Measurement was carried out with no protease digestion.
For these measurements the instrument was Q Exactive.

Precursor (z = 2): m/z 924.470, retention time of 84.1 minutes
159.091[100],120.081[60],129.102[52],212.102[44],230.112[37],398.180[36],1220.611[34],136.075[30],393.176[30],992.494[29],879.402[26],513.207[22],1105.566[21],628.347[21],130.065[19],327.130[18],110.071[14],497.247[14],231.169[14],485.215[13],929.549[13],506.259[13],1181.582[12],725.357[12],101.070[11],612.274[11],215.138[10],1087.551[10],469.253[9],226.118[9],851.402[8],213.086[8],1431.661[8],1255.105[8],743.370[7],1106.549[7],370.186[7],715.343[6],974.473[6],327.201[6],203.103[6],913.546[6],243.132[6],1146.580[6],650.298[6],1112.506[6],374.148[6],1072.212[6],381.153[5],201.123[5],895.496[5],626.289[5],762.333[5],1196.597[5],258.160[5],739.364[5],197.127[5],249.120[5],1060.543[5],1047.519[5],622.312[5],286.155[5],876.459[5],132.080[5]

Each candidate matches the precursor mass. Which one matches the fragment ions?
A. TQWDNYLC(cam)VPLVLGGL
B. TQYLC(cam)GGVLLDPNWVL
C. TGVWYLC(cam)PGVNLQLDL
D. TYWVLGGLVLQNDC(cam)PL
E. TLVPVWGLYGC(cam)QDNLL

It's B: TQYLC(cam)GGVLLDPNWVL. How many b and y ions does each candidate match? 1 for A, 9 for B, 0 for C, 0 for D and 2 for E.

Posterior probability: 0.99
Identified fragments: 101.070 imm. Q, 136.075 imm. Y, 159.091 imm. W, 212.102 b2-H2O, 213.086 b2-NH3, 230.112 b2, 231.169 y2, 258.160 internal WV-CO, 286.155 internal WV, 327.130 internal DPN, 327.201 internal GGVL, 374.148 internal C(cam)GGV, 393.176 b3, 398.180 internal PNW, 497.247 internal PNWV, 506.259 b4, 513.207 internal DPNW, 628.347 y5, 725.357 y6-H2O, 743.370 y6, 851.402 a8, 879.402 b8, 974.473 b9-H2O, 992.494 b9, 1087.551 b10-H2O, 1105.566 b10